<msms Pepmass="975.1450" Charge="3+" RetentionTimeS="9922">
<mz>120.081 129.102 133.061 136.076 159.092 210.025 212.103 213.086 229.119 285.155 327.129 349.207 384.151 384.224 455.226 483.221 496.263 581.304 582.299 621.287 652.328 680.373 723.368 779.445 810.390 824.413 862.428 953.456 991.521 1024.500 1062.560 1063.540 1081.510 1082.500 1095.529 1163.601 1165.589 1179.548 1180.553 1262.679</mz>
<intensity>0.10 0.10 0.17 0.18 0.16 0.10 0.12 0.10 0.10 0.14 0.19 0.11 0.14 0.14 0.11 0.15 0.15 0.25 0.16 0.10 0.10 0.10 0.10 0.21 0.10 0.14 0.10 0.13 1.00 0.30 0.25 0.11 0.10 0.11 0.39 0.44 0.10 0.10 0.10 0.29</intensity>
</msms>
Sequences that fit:
- YTDLQGALWMPNDGVVTAPDVVST[Formyl]FAK: 20%
- YTDLQGALWMPNDGVVTAPDVVS[Formyl]TFAK: 15%
- something unlisted: 65%
Localization is not certain.
Measured neutral mass: 2922.413 Da
Marked peaks under the best match: 991.521 (y9), 1163.601 (y11), 1262.679 (y12), 1062.560 (y10), 581.304 (y5), 779.445 (y7), 327.129 (internal PND), 136.076 (Imm-Y), 582.299 (y11(2+)), 159.092 (Imm-W), 483.221 (internal PNDGV), 496.263 (y9(2+)), 384.151 (internal PNDG), 824.413 (y16(2+)), 212.103 (internal PN), 680.373 (y6), 120.081 (Imm-F), 229.119 (internal DL), 621.287 (b5), 862.428 (b8), 129.102 (y1-18), 1180.553 (b10+i), 1179.548 (b10)

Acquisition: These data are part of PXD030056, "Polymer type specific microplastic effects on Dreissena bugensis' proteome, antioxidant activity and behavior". This sample is of Dreissena rostriformis bugensis origin. The sample: material: digestive gland. The digest was prepared with trypsin. These spectra were measured on Q Exactive HF-X.